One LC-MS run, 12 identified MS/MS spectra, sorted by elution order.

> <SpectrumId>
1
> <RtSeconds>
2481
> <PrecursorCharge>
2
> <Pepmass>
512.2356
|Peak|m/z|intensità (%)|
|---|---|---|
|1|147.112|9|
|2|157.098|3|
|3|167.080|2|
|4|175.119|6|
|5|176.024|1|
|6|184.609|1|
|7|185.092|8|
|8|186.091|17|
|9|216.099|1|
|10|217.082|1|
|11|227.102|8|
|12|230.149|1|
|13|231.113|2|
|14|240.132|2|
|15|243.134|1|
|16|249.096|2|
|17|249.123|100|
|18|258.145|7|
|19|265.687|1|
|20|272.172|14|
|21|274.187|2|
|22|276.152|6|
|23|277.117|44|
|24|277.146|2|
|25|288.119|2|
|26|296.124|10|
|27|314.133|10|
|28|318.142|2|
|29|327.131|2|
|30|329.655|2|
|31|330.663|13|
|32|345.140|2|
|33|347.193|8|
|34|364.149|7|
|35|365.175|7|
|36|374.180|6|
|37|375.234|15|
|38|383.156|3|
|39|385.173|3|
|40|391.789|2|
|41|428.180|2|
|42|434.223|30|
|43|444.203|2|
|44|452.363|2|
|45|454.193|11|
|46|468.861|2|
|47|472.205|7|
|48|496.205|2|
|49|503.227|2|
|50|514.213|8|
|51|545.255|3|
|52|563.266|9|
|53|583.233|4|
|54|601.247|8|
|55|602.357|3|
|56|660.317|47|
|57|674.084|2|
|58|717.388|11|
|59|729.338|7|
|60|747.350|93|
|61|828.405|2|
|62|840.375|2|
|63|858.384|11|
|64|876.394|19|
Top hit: FESPESAEK
Est. probability: 99%
Alternatives: none in contention
Mods: none | Precursor mass error: +1.0 ppm | Intensity explained: 77%
Ion assignments: 147.11: y1 | 157.10: int SP-CO | 167.08: int SP-H2O | 185.09: int SP | 217.08: int ES | 227.10: int PE | 249.12: a2 | 258.15: y2-H2O | 276.15: y2 | 277.12: b2 | 288.12: int ESA | 296.12: int ESP-H2O | 314.13: int ESP | 330.66: y6²⁺ | 347.19: y3 | 364.15: b3 | 365.18: y7-H2O²⁺ | 374.18: y7²⁺ | 385.17: int PESA | 434.22: y4 | 503.23: parent-H2O²⁺ | 514.21: int PESAE | 545.26: y5-H2O | 563.27: y5 | 660.32: y6 | 729.34: y7-H2O | 747.35: y7 | 858.38: y8-H2O | 876.39: y8

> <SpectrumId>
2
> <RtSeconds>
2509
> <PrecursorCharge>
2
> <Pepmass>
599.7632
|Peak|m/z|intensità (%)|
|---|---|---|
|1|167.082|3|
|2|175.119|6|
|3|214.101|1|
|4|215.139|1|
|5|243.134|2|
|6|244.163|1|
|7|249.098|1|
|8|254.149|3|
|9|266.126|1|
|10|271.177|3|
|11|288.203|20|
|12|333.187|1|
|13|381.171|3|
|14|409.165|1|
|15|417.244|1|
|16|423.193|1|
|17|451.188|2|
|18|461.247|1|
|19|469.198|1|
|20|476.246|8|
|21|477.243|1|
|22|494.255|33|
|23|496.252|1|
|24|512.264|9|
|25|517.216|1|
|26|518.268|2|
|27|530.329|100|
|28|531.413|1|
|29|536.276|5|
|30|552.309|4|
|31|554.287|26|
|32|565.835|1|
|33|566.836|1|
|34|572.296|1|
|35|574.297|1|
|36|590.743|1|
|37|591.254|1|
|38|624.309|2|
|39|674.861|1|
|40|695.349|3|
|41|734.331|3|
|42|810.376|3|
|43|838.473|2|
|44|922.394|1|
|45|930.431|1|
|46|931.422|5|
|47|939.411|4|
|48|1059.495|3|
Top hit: QMEDAYQGTR
Est. probability: 90%
Alternatives: none in contention
Mods: none | Precursor mass error: +2.8 ppm | Intensity explained: 8%
Ion assignments: 175.12: y1 | 333.19: y3 | 461.25: y4 | 591.25: parent-NH3²⁺ | 624.31: y5 | 695.35: y6 | 810.38: y7 | 922.39: y8-NH3 | 939.41: y8

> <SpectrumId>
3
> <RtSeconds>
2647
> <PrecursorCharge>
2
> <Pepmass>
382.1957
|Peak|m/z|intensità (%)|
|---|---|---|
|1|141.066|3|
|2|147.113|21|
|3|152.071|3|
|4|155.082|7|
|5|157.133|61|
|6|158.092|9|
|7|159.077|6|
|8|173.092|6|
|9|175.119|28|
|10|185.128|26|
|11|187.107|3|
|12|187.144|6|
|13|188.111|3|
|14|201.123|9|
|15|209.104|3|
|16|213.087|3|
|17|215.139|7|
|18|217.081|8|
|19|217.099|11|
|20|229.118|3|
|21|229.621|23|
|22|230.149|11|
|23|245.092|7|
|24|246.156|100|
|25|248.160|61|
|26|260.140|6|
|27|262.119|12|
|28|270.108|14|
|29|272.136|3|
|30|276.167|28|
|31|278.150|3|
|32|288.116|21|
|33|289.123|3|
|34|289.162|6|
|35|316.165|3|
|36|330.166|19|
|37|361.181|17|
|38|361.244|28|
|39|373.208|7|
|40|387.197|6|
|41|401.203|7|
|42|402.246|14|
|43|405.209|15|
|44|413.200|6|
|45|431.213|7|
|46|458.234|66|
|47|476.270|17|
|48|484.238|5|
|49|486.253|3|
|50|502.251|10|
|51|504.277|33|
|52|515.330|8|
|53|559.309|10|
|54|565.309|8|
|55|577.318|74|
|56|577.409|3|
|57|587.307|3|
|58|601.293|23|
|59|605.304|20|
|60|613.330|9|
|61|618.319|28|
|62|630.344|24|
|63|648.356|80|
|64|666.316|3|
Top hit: GTEDITK
Est. probability: 95%
Alternatives: none in contention
Mods: none | Precursor mass error: +1.2 ppm | Intensity explained: 17%
Ion assignments: 141.07: b2-H2O | 147.11: y1 | 159.08: b2 | 230.15: y2-H2O | 248.16: y2 | 270.11: b3-H2O | 288.12: b3 | 361.24: y3 | 476.27: y4 | 587.31: y5-H2O

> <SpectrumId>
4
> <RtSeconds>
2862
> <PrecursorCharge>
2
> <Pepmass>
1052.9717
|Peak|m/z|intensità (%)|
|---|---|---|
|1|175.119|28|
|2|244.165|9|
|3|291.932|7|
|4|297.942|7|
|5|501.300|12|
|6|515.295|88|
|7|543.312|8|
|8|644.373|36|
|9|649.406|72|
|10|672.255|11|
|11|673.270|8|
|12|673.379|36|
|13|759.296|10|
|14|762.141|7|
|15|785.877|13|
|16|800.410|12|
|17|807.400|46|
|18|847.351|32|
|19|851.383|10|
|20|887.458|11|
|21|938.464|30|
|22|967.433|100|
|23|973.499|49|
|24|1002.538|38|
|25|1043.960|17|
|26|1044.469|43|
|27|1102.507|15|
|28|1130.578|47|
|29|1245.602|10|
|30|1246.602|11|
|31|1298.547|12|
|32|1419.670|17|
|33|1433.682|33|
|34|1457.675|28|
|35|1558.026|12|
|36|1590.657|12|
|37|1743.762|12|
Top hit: SSSGSEHSTDGSVSLGDGPVSR
Est. probability: 90%
Alternatives: none in contention
Mods: none | Precursor mass error: -0.8 ppm | Intensity explained: 35%
Ion assignments: 175.12: y1 | 515.30: y5 | 672.26: b7 | 759.30: b8 | 785.88: y16²⁺ | 887.46: y9 | 1043.96: parent-H2O²⁺ | 1044.47: parent-NH3²⁺ | 1130.58: y12 | 1245.60: y13 | 1246.60: y13 M+1 | 1433.68: y15 | 1590.66: b17

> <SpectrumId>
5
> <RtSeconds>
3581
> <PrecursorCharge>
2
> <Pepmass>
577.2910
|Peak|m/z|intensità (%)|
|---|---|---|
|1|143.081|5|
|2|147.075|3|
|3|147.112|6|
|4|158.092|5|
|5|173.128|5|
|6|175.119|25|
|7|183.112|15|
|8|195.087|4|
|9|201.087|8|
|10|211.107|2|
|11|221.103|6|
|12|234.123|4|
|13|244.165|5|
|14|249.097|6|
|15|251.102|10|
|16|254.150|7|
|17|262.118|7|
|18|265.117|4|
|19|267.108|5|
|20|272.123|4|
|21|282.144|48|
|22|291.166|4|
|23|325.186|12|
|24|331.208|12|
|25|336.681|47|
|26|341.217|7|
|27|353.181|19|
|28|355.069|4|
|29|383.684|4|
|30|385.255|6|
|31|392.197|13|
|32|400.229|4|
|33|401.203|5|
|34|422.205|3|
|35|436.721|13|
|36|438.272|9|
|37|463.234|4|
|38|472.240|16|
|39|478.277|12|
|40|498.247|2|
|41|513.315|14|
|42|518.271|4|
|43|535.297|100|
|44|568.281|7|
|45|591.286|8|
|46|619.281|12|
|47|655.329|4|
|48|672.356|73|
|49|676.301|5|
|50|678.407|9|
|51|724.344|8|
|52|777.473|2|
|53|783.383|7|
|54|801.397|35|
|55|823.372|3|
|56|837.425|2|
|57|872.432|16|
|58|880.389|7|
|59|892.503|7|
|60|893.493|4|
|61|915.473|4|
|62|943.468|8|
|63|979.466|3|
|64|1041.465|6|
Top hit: (-17.03)-QVAAEHGFGVR
Est. probability: 99%
Alternatives: none in contention
Mods: cyclisation to pyroglutamate on the N-terminus | Precursor mass error: -0.1 ppm | Intensity explained: 81%
Ion assignments: 143.08: int AA | 158.09: y1-NH3 | 175.12: y1 | 183.11: a2 | 195.09: int HG | 201.09: int AE | 211.11: b2 | 249.10: int EH-H2O | 254.15: a3 | 262.12: int GFG | 265.12: b3-NH3 | 267.11: int EH | 272.12: int AAE | 282.14: b3 | 325.19: a4 | 331.21: y3 | 336.68: y6²⁺ | 353.18: b4 | 392.20: y7-H2O²⁺ | 401.20: y7²⁺ | 436.72: y8²⁺ | 463.23: y9-H2O²⁺ | 472.24: y9²⁺ | 478.28: y4 | 518.27: y5-NH3 | 535.30: y5 | 568.28: parent-H2O²⁺ | 591.29: a6 | 619.28: b6 | 655.33: y6-NH3 | 672.36: y6 | 676.30: b7 | 783.38: y7-H2O | 801.40: y7 | 823.37: b8 | 872.43: y8 | 880.39: b9 | 943.47: y9 | 979.47: b10

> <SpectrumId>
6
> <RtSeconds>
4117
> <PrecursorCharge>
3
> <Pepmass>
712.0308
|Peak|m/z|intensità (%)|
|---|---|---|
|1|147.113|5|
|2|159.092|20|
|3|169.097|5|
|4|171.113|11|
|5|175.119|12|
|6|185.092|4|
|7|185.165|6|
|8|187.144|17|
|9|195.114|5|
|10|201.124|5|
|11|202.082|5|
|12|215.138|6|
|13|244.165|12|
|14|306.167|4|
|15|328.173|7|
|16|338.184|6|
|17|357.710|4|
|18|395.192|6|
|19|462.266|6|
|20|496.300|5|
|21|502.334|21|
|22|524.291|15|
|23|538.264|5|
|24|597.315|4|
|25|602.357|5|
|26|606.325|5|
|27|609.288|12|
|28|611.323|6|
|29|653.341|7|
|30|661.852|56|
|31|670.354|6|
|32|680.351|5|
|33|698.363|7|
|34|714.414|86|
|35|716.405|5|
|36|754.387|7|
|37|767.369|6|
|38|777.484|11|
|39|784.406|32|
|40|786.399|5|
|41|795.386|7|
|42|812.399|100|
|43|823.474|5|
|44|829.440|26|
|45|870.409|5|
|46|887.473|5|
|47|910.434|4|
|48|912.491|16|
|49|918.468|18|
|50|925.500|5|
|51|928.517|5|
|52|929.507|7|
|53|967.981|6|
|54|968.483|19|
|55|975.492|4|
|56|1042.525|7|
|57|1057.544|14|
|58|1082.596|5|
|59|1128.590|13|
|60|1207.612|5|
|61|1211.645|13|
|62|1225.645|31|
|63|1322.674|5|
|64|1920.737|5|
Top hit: RGNPVSSNPPAEVDPDTILR
Est. probability: 90%
Alternatives: none in contention
Mods: none | Precursor mass error: -5.1 ppm | Intensity explained: 65%
Ion assignments: 169.10: int PA | 175.12: y1 | 187.14: int TI-CO | 195.11: int PP | 202.08: int SN | 215.14: int TI | 306.17: b6²⁺ | 328.17: b3 | 357.71: y6²⁺ | 395.19: int PPAE | 496.30: a5 | 502.33: y4 | 524.29: b5 | 609.29: int PPAEVD | 611.32: b6 | 653.34: b13²⁺ | 661.85: y12²⁺ | 680.35: b7-H2O | 698.36: b7 | 714.41: y6 | 784.41: a8 | 812.40: b8 | 829.44: y7 | 928.52: y8 | 1057.54: y9 | 1128.59: y10 | 1225.65: y11

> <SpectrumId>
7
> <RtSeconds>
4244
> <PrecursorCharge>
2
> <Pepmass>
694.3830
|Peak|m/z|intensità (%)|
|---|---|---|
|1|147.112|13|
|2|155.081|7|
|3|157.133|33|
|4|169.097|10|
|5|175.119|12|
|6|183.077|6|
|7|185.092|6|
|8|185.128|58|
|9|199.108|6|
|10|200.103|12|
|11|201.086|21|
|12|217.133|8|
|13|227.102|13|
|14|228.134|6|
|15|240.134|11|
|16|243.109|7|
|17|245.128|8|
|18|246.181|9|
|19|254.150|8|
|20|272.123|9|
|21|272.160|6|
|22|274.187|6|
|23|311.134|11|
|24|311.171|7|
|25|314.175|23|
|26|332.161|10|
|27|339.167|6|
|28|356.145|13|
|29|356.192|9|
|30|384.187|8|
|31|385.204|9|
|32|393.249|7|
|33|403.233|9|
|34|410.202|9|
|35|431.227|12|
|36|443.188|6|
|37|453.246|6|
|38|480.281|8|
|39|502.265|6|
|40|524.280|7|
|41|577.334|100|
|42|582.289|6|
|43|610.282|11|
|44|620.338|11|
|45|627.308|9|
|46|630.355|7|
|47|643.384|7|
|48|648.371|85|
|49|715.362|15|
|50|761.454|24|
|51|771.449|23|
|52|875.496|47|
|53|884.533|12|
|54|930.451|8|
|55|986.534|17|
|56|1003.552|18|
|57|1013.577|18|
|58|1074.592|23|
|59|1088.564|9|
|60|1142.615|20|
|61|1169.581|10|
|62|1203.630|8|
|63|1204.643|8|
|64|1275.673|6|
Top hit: LAEAQNIAPSFVK
Est. probability: 99%
Alternatives: none in contention
Mods: none | Precursor mass error: +0.5 ppm | Intensity explained: 65%
Ion assignments: 147.11: y1 | 157.13: a2 | 169.10: int AP | 183.08: int AE-H2O | 185.09: int PS | 185.13: b2 | 200.10: int AQ | 201.09: int AE | 228.13: int NI | 243.11: int QN | 246.18: y2 | 272.12: int AEA | 332.16: int PSF | 356.19: int QNI | 385.20: b4 | 393.25: y3 | 431.23: int PSFV | 443.19: int EAQN | 480.28: y4 | 577.33: y5 | 610.28: b6-NH3 | 627.31: b6 | 630.36: y6-H2O | 648.37: y6 | 761.45: y7 | 875.50: y8 | 986.53: y9-NH3 | 1003.55: y9 | 1074.59: y10 | 1203.63: y11 | 1204.64: y11 M+1
Looks chimeric with: FPEEIQQQIVR (2+, m/z 693.87): 175.12: y1 | 245.13: b2 | 274.19: y2 | 643.38: y5 | 771.45: y6 | 884.53: y7 | 1013.58: y8 | 1142.62: y9

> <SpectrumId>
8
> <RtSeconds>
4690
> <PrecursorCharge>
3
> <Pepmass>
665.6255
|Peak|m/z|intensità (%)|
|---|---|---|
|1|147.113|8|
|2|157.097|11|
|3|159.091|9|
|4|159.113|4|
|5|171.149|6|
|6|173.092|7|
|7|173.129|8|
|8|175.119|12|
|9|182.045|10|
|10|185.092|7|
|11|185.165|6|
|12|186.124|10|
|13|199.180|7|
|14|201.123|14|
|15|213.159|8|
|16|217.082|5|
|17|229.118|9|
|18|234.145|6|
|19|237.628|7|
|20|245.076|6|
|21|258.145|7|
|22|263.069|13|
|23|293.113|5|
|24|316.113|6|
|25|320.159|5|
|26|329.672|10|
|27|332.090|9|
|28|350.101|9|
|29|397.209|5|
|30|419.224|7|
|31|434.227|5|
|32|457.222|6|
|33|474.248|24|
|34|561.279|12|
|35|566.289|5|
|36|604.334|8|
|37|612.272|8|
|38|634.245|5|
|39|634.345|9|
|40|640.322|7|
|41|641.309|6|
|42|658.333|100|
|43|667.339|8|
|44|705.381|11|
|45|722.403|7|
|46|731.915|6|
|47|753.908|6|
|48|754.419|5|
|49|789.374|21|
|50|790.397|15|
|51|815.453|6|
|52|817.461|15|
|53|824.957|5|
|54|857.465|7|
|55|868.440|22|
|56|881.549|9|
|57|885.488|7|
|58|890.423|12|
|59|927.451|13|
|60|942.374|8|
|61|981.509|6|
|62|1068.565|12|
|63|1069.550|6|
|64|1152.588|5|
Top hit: VGYYETDNYTMPSPAMR
Est. probability: 99%
Alternatives: none in contention
Mods: none | Precursor mass error: -0.2 ppm | Intensity explained: 43%
Ion assignments: 157.10: b2 | 175.12: y1 | 185.09: int PS | 217.08: int TD | 229.12: y4-NH3²⁺ | 237.63: y4²⁺ | 293.11: int YE | 320.16: b3 | 329.67: y6²⁺ | 457.22: y4-NH3 | 474.25: y4 | 561.28: y5 | 612.27: b5 | 640.32: y6-H2O | 641.31: y6-NH3 | 658.33: y6 | 789.37: y7 | 890.42: y8 | 942.37: b8

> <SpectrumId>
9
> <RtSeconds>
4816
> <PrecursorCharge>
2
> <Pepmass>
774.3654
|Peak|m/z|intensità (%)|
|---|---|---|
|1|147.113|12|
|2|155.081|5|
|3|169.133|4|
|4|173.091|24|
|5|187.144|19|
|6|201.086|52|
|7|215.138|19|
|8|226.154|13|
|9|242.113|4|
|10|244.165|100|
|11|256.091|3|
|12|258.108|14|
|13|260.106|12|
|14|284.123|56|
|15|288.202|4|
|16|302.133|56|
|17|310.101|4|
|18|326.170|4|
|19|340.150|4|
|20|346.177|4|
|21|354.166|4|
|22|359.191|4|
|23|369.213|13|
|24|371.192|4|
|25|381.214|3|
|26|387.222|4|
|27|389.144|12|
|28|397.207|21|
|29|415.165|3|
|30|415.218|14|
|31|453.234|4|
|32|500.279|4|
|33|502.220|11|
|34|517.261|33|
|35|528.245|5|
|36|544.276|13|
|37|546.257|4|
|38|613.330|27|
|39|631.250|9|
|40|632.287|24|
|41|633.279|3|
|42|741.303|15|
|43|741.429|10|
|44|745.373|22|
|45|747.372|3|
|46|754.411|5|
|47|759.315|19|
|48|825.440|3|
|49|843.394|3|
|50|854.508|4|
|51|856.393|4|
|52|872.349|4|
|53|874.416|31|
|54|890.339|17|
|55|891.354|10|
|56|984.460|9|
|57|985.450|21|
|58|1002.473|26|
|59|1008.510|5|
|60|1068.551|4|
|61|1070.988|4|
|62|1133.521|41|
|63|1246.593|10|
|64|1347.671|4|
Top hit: AETLMQELDGTDPK
Est. probability: 99%
Alternatives: none in contention
Mods: none | Precursor mass error: -1.4 ppm | Intensity explained: 73%
Ion assignments: 147.11: y1 | 173.09: a2 | 187.14: int TL-CO | 201.09: b2 | 215.14: int TL | 226.15: y2-H2O | 244.17: y2 | 258.11: int QE | 260.11: int MQ | 284.12: b3-H2O | 302.13: b3 | 346.18: int TLM | 359.19: y3 | 371.19: int QEL | 387.22: a4 | 397.21: b4-H2O | 415.22: b4 | 517.26: y5 | 528.25: b5-H2O | 546.26: b5 | 632.29: y6 | 745.37: y7 | 856.39: y8-H2O | 874.42: y8 | 984.46: y9-H2O | 985.45: y9-NH3 | 1002.47: y9 | 1133.52: y10 | 1246.59: y11

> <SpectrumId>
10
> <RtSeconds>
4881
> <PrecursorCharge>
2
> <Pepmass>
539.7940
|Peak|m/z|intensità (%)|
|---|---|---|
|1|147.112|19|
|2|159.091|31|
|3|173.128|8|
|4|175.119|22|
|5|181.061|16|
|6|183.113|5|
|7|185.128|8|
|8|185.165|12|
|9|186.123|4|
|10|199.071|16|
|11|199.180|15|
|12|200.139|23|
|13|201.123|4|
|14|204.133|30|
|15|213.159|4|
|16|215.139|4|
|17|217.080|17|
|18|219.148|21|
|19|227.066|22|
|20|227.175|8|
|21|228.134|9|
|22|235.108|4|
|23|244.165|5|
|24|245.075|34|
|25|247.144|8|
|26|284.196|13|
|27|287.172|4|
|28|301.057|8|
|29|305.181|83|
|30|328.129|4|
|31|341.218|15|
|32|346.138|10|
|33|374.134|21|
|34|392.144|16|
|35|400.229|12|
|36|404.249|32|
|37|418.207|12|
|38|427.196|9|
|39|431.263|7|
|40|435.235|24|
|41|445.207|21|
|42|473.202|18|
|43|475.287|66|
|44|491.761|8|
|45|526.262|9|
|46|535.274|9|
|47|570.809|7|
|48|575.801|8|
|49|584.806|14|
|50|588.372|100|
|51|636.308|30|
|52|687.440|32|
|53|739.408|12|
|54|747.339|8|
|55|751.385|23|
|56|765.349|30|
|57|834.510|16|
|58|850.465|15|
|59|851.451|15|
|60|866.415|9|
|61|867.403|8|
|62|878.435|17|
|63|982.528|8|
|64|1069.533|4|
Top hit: EDFVLAVTGK
Est. probability: 99%
Alternatives: none in contention
Mods: none | Precursor mass error: +2.6 ppm | Intensity explained: 55%
Ion assignments: 147.11: y1 | 173.13: int VT-CO | 183.11: int VT-H2O | 185.13: int LA | 185.17: int VL-CO | 186.12: y2-H2O | 201.12: int VT | 204.13: y2 | 213.16: int VL | 217.08: a2 | 219.15: int FV-CO | 227.07: b2-H2O | 245.08: b2 | 247.14: int FV | 284.20: int VLA | 287.17: y3-H2O | 305.18: y3 | 374.13: b3-H2O | 392.14: b3 | 404.25: y4 | 431.26: int FVLA | 473.20: b4-H2O | 475.29: y5 | 588.37: y6 | 687.44: y7 | 834.51: y8

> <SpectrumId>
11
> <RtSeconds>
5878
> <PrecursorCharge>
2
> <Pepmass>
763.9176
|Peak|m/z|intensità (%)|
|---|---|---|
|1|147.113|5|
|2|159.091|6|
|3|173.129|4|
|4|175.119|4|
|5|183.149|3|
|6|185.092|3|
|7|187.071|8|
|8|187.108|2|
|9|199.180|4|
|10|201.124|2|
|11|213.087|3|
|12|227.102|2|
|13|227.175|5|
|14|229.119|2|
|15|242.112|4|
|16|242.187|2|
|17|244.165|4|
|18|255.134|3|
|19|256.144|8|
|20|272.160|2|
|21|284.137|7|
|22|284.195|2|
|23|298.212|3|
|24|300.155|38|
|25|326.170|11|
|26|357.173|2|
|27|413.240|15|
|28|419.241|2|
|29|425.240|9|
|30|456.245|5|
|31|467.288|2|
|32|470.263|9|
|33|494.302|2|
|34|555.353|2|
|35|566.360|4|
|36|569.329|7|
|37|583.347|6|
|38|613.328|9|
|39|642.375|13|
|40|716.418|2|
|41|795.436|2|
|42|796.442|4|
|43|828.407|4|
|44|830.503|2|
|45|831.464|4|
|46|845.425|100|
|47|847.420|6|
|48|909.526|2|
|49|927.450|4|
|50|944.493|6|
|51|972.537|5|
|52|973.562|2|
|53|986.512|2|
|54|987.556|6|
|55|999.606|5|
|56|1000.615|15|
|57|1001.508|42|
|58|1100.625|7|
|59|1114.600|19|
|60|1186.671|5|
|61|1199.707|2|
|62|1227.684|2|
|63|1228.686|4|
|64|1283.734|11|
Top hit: DALLLGVPAGSNPFR
Est. probability: 99%
Alternatives: none in contention
Mods: none | Precursor mass error: -3.0 ppm | Intensity explained: 55%
Ion assignments: 175.12: y1 | 187.07: b2 | 199.18: int LL-CO | 227.18: int LL | 272.16: a3 | 284.20: int LLG | 298.21: int ALL | 300.16: b3 | 413.24: b4 | 419.24: y3 | 555.35: a6 | 583.35: b6 | 828.41: y8-NH3 | 845.43: y8 | 944.49: y9 | 1001.51: y10 | 1114.60: y11 | 1227.68: y12

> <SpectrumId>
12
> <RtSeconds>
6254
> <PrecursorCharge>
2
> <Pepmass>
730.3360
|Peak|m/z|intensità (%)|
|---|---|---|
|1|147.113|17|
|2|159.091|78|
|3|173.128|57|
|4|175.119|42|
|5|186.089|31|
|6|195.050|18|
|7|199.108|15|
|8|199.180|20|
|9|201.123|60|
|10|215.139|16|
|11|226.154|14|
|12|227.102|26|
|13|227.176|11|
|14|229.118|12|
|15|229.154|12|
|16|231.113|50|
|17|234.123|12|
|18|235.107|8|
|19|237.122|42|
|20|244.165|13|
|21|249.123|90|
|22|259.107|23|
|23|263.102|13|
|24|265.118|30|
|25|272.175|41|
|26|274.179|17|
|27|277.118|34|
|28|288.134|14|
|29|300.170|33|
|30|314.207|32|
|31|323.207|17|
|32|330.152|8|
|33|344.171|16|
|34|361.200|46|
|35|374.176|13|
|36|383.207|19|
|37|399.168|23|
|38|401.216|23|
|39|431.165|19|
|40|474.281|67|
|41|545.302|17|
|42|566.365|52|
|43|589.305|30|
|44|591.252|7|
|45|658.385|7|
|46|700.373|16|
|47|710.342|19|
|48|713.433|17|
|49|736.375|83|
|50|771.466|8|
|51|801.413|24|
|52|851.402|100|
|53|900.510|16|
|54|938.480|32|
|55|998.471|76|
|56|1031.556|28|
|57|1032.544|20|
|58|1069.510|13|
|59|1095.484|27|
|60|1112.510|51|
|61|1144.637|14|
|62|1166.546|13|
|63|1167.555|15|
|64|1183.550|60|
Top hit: EFANFDFDIWR
Est. probability: 99%
Alternatives: none in contention
Mods: none | Precursor mass error: +0.4 ppm | Intensity explained: 52%
Ion assignments: 159.09: Imm-W | 175.12: y1 | 186.09: int AN | 229.12: int DI | 235.11: int FD-CO | 249.12: a2 | 259.11: b2-H2O | 263.10: int FD | 272.18: int IW-CO | 277.12: b2 | 300.17: int IW | 344.17: y2-NH3 | 361.20: y2 | 474.28: y3 | 589.31: y4 | 591.25: b5-H2O | 736.38: y5 | 851.40: y6 | 998.47: y7 | 1095.48: y8-NH3 | 1112.51: y8 | 1183.55: y9
Looks chimeric with: TVLIMELINNVAK (2+, m/z 729.42): 147.11: y1 | 201.12: b2 | 314.21: b3 | 545.30: y5 | 658.39: y6 | 771.47: y7 | 900.51: y8 | 1031.56: y9 | 1144.64: y10

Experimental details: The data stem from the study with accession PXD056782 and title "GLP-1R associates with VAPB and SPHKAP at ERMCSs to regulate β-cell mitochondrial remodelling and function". Taxon: Rattus norvegicus. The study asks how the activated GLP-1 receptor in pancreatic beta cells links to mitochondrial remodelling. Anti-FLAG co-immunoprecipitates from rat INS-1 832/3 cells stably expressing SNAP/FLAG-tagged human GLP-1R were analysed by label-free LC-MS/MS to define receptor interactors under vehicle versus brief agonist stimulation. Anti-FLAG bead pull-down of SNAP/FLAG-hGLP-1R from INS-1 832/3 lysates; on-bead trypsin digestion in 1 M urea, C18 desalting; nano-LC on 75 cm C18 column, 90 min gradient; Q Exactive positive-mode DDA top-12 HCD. Digestion protease: trypsin. The measurements used Q Exactive as the mass spectrometer and HCD for fragmentation.